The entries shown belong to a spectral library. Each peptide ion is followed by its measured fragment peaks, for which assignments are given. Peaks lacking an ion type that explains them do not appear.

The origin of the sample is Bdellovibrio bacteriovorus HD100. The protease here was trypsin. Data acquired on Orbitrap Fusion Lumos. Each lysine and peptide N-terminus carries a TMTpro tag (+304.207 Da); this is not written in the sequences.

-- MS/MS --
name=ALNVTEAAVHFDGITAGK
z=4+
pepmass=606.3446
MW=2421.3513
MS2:
110.071; 0.13 immonium H
145.097; 0.11 TA-CO internal
173.092; 0.06 TA internal
226.163; 0.03 y1 2+
254.674; 0.03 y2 2+
257.139; 0.03 HF-CO internal
285.134; 0.05 HF internal
290.192; 0.02 y3 2+
305.214; 0.05 tag ion
308.171; 0.03 AVH internal
340.716; 0.02 y4 2+
376.251; 0.14 b1
400.159; 0.03 HFD internal
451.319; 0.28 y1
457.182; 0.06 HFDG internal
489.334; 0.16 b2
508.340; 1.00 y2
579.377; 0.34 y3
603.377; 0.53 b3
625.343; 0.04 y9 2+
655.872; 0.17 b10 2+
680.425; 0.15 y4
702.446; 0.18 b4
729.407; 0.08 b11 2+
785.482; 0.03 b5-H2O
786.918; 0.16 b12 2+
806.423; 0.04 b13-H2O 2+
815.430; 0.49 b13 2+
871.973; 0.07 b14 2+
913.491; 0.17 b15-H2O 2+
932.540; 0.05 b6
965.555; 0.02 y7
1003.572; 0.07 b7
1074.610; 0.14 b8
1112.624; 0.03 y8
1173.677; 0.21 b9
Conf.: 0.99

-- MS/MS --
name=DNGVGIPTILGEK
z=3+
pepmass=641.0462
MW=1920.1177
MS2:
181.097; 0.24 PT-H2O internal
199.108; 0.10 PT internal
284.196; 0.04 ILG internal
294.180; 0.14 IPT-H2O internal
305.214; 0.04 tag ion
312.191; 0.13 IPT internal
420.240; 0.05 b1
425.277; 0.03 IPTI internal
451.319; 0.27 y1
531.329; 0.03 y7 2+
534.281; 0.03 b2
562.350; 0.04 y2-H2O
580.360; 0.15 y2
591.304; 0.27 b3
619.374; 0.04 y3-H2O
637.383; 0.86 y3
662.378; 0.07 a4
690.372; 0.20 b4
747.394; 1.00 b5
750.466; 0.34 y4
832.484; 0.23 a6
860.478; 0.66 b6
863.550; 0.07 y5
964.603; 0.03 y6
1040.570; 0.09 b8-H2O
1058.584; 0.06 b8
1061.655; 0.09 y7
Conf.: 0.99

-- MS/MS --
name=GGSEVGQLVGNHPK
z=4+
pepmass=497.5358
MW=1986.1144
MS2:
110.071; 0.09 immonium H
186.087; 0.09 GQ internal
224.114; 0.02 NH-CO internal
252.108; 0.02 NH internal
274.689; 0.07 y2 2+
299.171; 0.05 GQL internal
305.214; 0.03 tag ion
309.130; 0.06 GNH internal
343.219; 0.09 y3 2+
362.235; 0.03 b1
408.198; 0.05 VGNH internal
419.257; 0.10 b2
428.751; 0.20 y5 2+
451.319; 0.11 y1
469.773; 0.05 y6-NH3 2+
478.286; 0.29 y6 2+
488.278; 0.10 b3-H2O
506.288; 0.18 b3
534.827; 0.20 y7 2+
548.372; 0.87 y2
590.340; 0.05 y8-NH3 2+
607.336; 0.14 a4
617.322; 0.03 b4-H2O
618.854; 0.06 y9-NH3 2+
627.367; 0.16 y9 2+
635.331; 1.00 b4
685.431; 0.05 y3
716.387; 0.01 b5-H2O
734.399; 0.11 b5
791.421; 0.09 b6
856.495; 0.04 y5
891.484; 0.02 a7
919.481; 0.06 b7
955.563; 0.01 y6
Conf.: 0.99

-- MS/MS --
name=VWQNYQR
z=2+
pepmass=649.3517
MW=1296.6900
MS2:
286.150; 0.22 y2-NH3
303.175; 0.15 y2
305.215; 0.23 tag ion
376.287; 0.33 a1
404.282; 1.00 b1
406.169; 0.14 QNY internal
429.185; 0.13 WQN internal
449.212; 0.12 y3-NH3
466.241; 0.17 y3
562.365; 0.10 a2
563.255; 0.29 y4-NH3
580.281; 0.19 y4
590.361; 0.41 b2
592.247; 0.10 WQNY internal
640.344; 0.06 precursor-H2O 2+
640.836; 0.11 precursor-NH3 2+
690.421; 0.06 a3
691.310; 0.07 y5-NH3
708.342; 0.22 y5
718.419; 0.42 b3
804.466; 0.07 a4
815.436; 0.06 b4-NH3
832.463; 0.53 b4
877.395; 0.21 y6-NH3
894.419; 0.84 y6
967.532; 0.06 a5
995.525; 0.25 b5
Conf.: 0.99